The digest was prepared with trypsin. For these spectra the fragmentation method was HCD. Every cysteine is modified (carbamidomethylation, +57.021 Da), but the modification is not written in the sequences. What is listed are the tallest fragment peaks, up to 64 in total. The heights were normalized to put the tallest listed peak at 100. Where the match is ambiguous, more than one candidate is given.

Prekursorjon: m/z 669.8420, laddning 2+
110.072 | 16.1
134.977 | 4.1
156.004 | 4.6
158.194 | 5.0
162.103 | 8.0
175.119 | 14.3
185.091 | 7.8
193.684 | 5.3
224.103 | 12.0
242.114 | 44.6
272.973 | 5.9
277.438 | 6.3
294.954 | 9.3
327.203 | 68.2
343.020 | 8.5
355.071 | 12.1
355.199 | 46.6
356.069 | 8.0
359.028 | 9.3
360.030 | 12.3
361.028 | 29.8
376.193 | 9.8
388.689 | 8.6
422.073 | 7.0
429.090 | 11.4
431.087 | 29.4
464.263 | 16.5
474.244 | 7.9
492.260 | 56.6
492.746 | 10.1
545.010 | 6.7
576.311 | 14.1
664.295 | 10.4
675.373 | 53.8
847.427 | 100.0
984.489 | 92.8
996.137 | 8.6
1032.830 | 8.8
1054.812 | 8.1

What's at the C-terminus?
Arginine (R)

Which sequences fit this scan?
PSGLHGDVSLSNR (0.99)

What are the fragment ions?
immonium H at 110.072, y1 at 175.119, b2 at 185.091, b3-18 at 224.103, b3 at 242.114, a4 at 327.203, b4 at 355.199, y3 at 376.193, a5 at 464.263, b5-18 at 474.244, b5 at 492.260, y9^2 at 492.746, y5 at 576.311, b7 at 664.295, y6 at 675.373, y8 at 847.427, y9 at 984.489

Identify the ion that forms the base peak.
The ion at m/z 847.427 is y8, corresponding to the last 8 residues (GDVSLSNR), charge 1+.